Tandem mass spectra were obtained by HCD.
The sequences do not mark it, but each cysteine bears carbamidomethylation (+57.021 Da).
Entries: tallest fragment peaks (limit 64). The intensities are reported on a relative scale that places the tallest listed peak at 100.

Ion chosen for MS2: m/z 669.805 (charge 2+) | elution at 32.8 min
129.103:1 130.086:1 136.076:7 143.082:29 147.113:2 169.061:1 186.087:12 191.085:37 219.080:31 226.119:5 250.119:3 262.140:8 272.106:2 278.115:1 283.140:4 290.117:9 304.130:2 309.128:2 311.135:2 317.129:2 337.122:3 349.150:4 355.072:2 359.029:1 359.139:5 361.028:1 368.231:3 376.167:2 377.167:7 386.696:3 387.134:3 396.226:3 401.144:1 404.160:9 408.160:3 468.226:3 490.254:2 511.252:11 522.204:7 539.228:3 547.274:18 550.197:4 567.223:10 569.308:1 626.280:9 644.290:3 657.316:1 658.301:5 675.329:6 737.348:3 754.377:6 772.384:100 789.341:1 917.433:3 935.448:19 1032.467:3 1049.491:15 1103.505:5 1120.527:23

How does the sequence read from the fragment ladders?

The precursor appears at m/z 669.805 with charge 2+; its neutral mass is 1337.595 Da.

Here is the y series, read from the C-terminus and starting from water plus a proton (19.018):
y1 147.113: +128.095 = K
y2 262.140: +115.027 = D
y3 377.167: +115.027 = D
y4 490.254: +113.087 = L/I
y5 547.274: +57.020 = G
y6 675.329: +128.055 = Q
y7 772.384: +97.055 = P
y8 935.448: +163.064 = Y
y9 1049.491: +114.043 = N
y10 1120.527: +71.036 = A
End of the y ladder to MH+: 218.08 = maybe A + M(+15.99), or M + S; order not shown

Beginning at a proton (1.007), read the b ions from the N-terminus:
b2 219.080: +218.073 = maybe A + M(+15.99), or M + S; order not shown
b3 290.117: +71.037 = A
b4 404.160: +114.043 = N
b5 567.223: +163.063 = Y

What the steps support is <gap 218.073>ANYPQGLDDK; they leave the rest open. Each L may be isoleucine.

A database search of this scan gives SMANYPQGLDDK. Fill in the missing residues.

SM weighs 218.073, for the gap of 218.073.
Whole peptide: calculated 1337.592 Da, measured 1337.595.

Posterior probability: 99%
What each peak is: 772.38 is y7, 191.09 is a2, 219.08 is b2, 1120.53 is y10, 935.45 is y8, 547.27 is y5, 1049.49 is y9, 186.09 is internal-AN, 511.25 is internal-PQGLD, 567.22 is b5, 290.12 is b3, 404.16 is b4, 626.28 is internal-PQGLDD, 262.14 is y2, 377.17 is y3, 136.08 is imm(Y), 675.33 is y6, 754.38 is y7-H2O, 226.12 is internal-PQ, 1103.51 is y10-NH3, 658.30 is y6-NH3, 349.15 is internal-ANY, 283.14 is internal-PQG, 550.20 is b5-NH3, 387.13 is b4-NH3, 1032.47 is y9-NH3, 539.23 is a5, 386.70 is y7^2+, 396.23 is internal-PQGL, 468.23 is y8^2+, 250.12 is internal-NY-CO, 917.43 is y8-H2O, 317.13 is internal-MAN, 147.11 is y1, 490.25 is y4, 376.17 is a4, 272.11 is b3-H2O, 657.32 is y6-H2O, 278.12 is internal-NY, 129.10 is y1-H2O, 130.09 is y1-NH3